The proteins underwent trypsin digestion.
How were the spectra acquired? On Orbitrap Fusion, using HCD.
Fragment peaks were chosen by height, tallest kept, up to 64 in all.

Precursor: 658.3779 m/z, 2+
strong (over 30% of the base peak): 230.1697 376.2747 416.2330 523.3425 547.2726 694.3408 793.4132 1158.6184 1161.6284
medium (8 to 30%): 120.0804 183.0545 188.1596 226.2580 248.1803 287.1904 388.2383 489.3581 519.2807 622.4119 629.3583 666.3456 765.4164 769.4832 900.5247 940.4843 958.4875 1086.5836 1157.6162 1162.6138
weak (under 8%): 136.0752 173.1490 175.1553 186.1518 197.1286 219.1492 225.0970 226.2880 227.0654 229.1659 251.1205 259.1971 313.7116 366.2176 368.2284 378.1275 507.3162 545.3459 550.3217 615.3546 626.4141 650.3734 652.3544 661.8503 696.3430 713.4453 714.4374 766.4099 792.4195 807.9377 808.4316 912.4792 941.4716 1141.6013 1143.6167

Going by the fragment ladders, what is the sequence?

Given a precursor m/z of 658.3779 and a charge of 2+, the neutral mass equals 1314.741 Da.

y ions: C-terminus first, starting mass water plus a proton (19.018):
y1 376.2747: +357.2569 = K(+229.16)
y2 523.3425: +147.0678 = F
y3 622.4119: +99.0694 = V
y4 769.4832: +147.0713 = F
y5 900.5247: +131.0415 = M
Beyond the last y ion, up to the whole peptide (MH+): 415.22 = a gap consistent with W, or A + D, or E + G, after taking off the terminal +229.16

The b ions, taken from the N-terminus, build up from a proton (1.007):
b1 287.1904: +286.1831 = G with the terminal +229.16
b2 416.2330: +129.0426 = E
b3 547.2726: +131.0396 = M
b4 694.3408: +147.0682 = F
b5 793.4132: +99.0724 = V
b6 940.4843: +147.0711 = F
MH+ less water exceeds the last b ion by 357.25, corresponding to K(+229.16)

Calculated mass 1314.741 Da; matched peptide [TMT6plex]-GEMFVFK[TMT6plex].

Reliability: 0.99
Annotated peaks:
376.2747: y1 +K[TMT6plex]
523.3425: y2 +F
622.4119: y3 +V
769.4832: y4 +F
900.5247: y5 +M
287.1904: b1 +[TMT6plex]-G
416.2330: b2 +E
547.2726: b3 +M
694.3408: b4 +F
793.4132: b5 +V
940.4843: b6 +F
259.1971: a1
388.2383: a2
519.2807: a3
666.3456: a4
765.4164: a5
912.4792: a6
120.0804: imm F
230.1697: cleaved tag